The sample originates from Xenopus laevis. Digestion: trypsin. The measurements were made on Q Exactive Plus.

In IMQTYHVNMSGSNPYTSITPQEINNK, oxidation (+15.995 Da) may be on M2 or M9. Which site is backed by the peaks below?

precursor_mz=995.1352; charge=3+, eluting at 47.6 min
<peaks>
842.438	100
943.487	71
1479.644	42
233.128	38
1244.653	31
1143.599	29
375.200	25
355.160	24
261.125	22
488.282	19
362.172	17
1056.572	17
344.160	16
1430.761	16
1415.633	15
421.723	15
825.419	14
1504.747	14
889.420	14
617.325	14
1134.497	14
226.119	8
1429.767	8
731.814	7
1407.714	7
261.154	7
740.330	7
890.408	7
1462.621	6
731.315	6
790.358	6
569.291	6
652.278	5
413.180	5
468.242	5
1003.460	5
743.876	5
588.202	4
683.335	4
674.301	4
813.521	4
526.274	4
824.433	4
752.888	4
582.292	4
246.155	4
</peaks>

When tested against b2 at 261.125, b6 at 790.358 and b7 at 889.420, the placement at M2 holds and the placement at M9 does not. Localized to M2: IM[Oxidation]QTYHVNMSGSNPYTSITPQEINNK.

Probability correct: 0.98
Explained peaks:
226.119  int. PQ
233.128  a2
261.125  b2
261.154  y2
344.160  int. PYT-H2O
355.160  int. PQE
362.172  int. PYT
375.200  y3
421.723  y7^2+
488.282  y4
582.292  int. PQEIN
617.325  y5
674.301  b12-H2O^2+
731.315  b13-H2O^2+
731.814  b13-NH3^2+
740.330  b13^2+
743.876  y13-H2O^2+
752.888  y13^2+
790.358  b6
824.433  y7-H2O
825.419  y7-NH3
842.438  y7
889.420  b7
943.487  y8
1003.460  b8
1056.572  y9
1134.497  b9
1143.599  y10
1244.653  y11
1407.714  y12
1415.633  b13-CH4SO
1462.621  b13-NH3
1479.644  b13
1504.747  y13